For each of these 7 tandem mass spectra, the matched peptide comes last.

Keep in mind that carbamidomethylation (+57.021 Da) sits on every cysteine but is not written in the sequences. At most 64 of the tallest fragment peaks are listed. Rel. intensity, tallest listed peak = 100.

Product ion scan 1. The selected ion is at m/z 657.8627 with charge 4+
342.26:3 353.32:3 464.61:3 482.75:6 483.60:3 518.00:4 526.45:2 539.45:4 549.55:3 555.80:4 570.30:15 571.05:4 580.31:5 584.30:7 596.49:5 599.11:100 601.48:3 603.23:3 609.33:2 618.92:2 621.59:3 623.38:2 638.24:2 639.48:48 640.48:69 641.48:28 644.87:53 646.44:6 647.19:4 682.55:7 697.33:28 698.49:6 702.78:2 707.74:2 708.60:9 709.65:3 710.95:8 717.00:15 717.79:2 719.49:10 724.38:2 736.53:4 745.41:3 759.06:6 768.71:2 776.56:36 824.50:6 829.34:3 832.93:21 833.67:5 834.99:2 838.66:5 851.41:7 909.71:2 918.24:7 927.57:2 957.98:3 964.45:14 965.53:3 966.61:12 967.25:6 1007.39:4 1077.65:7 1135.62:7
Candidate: KLQDVLPGIINQLGPDNMEHLKR
Reliability: 99%
Assigned peaks: 599.11 [y10(2+)]; 644.87 [y17(3+)]; 776.56 [y13(2+)]; 697.33 [b6]; 832.93 [y14(2+)]; 717.00 [b13(2+)]; 570.30 [y9(2+)]; 964.45 [b9]; 966.61 [y17(2+)]; 719.49 [y12(2+)]; 584.30 [b5]; 1077.65 [b10]; 698.49 [b6 M+1]; 745.41 [b14(2+)]; 965.53 [b9 M+1]; 927.57 [y7]

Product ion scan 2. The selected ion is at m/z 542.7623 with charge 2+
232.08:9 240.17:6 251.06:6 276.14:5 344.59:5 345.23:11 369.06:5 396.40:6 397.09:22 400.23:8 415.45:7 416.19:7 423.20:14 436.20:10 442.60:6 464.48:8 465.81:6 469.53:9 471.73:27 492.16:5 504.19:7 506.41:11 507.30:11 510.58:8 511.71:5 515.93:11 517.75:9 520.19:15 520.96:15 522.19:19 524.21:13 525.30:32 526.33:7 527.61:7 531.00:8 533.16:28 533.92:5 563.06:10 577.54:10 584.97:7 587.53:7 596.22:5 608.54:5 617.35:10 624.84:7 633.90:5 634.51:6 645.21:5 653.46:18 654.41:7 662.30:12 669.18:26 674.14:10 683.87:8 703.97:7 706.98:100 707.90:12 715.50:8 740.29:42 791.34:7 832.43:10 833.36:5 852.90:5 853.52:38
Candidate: ACLAFVEM(ox)K
Reliability: 99%
Assigned peaks: 740.29 [y6]; 853.52 [y7]; 669.18 [y5]; 522.19 [y4]; 423.20 [y3]; 662.30 [b6]; 345.23 [b3]; 232.08 [b2]; 504.19 [y4-H2O]; 791.34 [b7]; 416.19 [b4]; 276.14 [y2-H2O]

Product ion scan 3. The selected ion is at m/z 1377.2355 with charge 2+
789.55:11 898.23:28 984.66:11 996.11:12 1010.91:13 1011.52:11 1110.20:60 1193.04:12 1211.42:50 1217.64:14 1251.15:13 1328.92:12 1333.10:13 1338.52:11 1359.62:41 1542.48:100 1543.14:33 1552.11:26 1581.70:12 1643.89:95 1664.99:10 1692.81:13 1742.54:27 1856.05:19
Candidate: IAQMIIEVIVTPEVAEVEDLDATVR
Reliability: 90%
Assigned peaks: 1542.48 [y14]; 1643.89 [y15]; 1211.42 [b11]; 898.23 [b8]; 1742.54 [y16]; 1856.05 [y17]; 1217.64 [y11]; 789.55 [y7]; 1011.52 [b9]

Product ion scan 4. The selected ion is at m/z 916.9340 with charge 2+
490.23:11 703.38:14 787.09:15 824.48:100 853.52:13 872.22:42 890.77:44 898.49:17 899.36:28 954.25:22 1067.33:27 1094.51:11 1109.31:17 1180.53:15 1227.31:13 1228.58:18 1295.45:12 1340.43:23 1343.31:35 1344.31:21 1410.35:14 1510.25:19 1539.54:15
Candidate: NAHGLCILTEWDEFK
Reliability: 99%
Assigned peaks: 824.48 [y13(2+)]; 1067.33 [y8]; 1340.43 [y10]; 954.25 [y7]; 1109.31 [b10]; 1539.54 [b13]; 1180.53 [y9]; 1410.35 [b12]; 1295.45 [b11]

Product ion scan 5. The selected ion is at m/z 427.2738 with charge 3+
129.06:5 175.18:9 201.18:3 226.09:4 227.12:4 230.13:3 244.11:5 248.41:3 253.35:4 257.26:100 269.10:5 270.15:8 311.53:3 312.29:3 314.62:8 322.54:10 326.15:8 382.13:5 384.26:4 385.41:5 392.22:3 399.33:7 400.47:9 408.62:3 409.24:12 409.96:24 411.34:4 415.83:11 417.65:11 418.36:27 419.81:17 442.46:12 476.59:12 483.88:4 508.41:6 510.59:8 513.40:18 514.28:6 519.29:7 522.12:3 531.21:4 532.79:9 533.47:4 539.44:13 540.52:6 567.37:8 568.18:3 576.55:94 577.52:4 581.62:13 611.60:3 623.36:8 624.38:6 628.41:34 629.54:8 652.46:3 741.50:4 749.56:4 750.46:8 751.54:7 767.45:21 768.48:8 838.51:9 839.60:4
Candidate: KSLLPLDLRPK
Reliability: 99%
Assigned peaks: 257.26 [y4(2+)]; 576.55 [y10(2+)]; 628.41 [y5]; 767.45 [b7]; 513.40 [y4]; 419.81 [y7(2+)]; 539.44 [b5]; 476.59 [y8(2+)]; 442.46 [b4]; 532.79 [y9(2+)]; 838.51 [y7]; 768.48 [b7 M+1]; 270.15 [b5(2+)]; 314.62 [y5(2+)]; 750.46 [b7-NH3]; 567.37 [b10(2+) or y10-H2O(2+)]; 629.54 [y5 M+1]; 514.28 [y4 M+1]; 540.52 [b5 M+1]; 244.11 [y2]; 839.60 [y7 M+1]; 384.26 [b7(2+)]; 741.50 [y6]; 652.46 [b6]

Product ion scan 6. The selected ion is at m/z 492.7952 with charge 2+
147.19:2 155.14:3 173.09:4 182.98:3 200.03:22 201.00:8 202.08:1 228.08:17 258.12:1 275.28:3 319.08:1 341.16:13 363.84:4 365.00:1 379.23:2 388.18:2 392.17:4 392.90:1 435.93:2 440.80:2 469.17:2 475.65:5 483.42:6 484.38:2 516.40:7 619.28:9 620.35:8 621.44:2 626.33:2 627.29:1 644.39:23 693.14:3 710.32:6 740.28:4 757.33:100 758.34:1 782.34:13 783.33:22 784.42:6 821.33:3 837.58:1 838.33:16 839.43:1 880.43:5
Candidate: NILQQLQK
Reliability: 99%
Assigned peaks: 757.33 [y6]; 644.39 [y5]; 200.03 [a2]; 228.08 [b2]; 838.33 [b7]; 341.16 [b3]; 516.40 [y4]; 710.32 [b6]; 740.28 [y6-NH3]; 275.28 [y2]; 821.33 [b7-NH3]; 147.19 [y1]; 435.93 [y7(2+)]; 388.18 [y3]; 839.43 [b7 M+1]; 758.34 [y6 M+1]

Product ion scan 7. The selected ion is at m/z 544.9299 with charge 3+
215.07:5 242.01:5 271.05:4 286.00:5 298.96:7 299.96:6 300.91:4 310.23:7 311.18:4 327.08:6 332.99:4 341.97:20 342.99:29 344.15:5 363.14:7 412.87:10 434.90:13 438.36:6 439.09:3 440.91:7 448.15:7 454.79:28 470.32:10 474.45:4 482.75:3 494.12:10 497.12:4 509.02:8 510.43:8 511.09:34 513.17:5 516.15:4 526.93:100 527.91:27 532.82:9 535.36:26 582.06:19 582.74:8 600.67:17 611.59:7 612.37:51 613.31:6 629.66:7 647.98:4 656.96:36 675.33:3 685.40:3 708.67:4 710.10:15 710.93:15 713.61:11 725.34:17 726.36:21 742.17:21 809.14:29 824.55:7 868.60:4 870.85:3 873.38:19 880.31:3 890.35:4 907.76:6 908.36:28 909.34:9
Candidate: CAYVSEVVLAACYK
Reliability: 99%
Assigned peaks: 526.93 [y9(2+)]; 612.37 [y5]; 511.09 [b9(2+)]; 809.14 [b7]; 908.36 [b8]; 454.79 [b8(2+)]; 582.06 [b11(2+)]; 725.34 [y6]; 710.10 [b6]; 470.32 [y3]; 494.12 [b4]; 412.87 [y7(2+)]; 909.34 [b8 M+1]; 310.23 [y2]; 824.55 [y7]; 613.31 [y5 M+1]

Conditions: Biological source: Oryza sativa. Enzyme used for proteolysis: trypsin. MS instrument: LTQ Orbitrap. Fragment tolerance: 0.5 m/z.